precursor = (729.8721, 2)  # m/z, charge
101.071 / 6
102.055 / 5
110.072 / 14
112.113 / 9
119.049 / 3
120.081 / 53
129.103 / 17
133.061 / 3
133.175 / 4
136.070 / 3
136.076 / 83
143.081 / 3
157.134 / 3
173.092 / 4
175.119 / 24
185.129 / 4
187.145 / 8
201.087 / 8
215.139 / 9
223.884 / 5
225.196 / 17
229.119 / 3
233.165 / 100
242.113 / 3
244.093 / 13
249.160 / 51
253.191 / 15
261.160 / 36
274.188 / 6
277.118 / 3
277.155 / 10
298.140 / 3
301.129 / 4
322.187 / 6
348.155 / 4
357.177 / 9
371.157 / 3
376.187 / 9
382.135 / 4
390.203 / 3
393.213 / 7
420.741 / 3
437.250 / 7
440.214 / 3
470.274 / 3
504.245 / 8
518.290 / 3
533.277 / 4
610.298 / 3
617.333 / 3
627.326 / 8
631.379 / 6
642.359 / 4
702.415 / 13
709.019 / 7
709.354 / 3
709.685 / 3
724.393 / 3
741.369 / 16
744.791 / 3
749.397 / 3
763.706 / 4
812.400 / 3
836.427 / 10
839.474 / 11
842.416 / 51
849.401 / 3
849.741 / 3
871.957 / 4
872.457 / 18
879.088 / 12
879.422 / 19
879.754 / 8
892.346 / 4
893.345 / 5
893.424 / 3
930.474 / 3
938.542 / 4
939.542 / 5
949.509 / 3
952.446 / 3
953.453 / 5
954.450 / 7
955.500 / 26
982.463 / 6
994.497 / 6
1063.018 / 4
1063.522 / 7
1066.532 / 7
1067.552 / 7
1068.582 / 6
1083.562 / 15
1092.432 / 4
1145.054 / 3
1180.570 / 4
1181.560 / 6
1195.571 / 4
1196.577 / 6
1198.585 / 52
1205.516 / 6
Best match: FIDQLTNW(+3.99)YVR
Certainty: very likely
Modified residues: oxidation to kynurenine on W8
Theoretical neutral mass: 1457.7303 Da
Error: -0.5 ppm
Intensity explained: 55%
Organism: Drosophila melanogaster
Order taken from the database: F1-I2
Identified fragments: 175.119: y1+ | 274.188: y2+ | 437.250: y3+ | 627.326: y4+ | 741.369: y5+ | 842.416: y6+ | 955.500: y7+ | 1083.562: y8+ | 1198.585: y9+ | 261.160: b2+ | 376.187: b3+ | 504.245: b4+ | 617.333: b5+ | 610.298: y4-NH3+ | 1066.532: y8-NH3+ | 533.277: y8-H2O++ | 1180.570: y9-H2O+ | 1181.560: y9-NH3+ | 233.165: a2+ | 187.145: internal LT-CO | 215.139: internal LT | 229.119: internal ID | 244.093: internal DQ | 357.177: internal IDQ | 101.071: imm(Q) | 120.081: imm(F) | 136.076: imm(Y)

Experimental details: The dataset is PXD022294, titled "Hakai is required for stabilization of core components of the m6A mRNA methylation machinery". Origin (species): Drosophila melanogaster. Sample conditions: strain: S2R+; material: cells; genotype: control knockdown (lacZ dsRNA). The protease here was trypsin. How were the spectra acquired? On Q Exactive Plus, using HCD.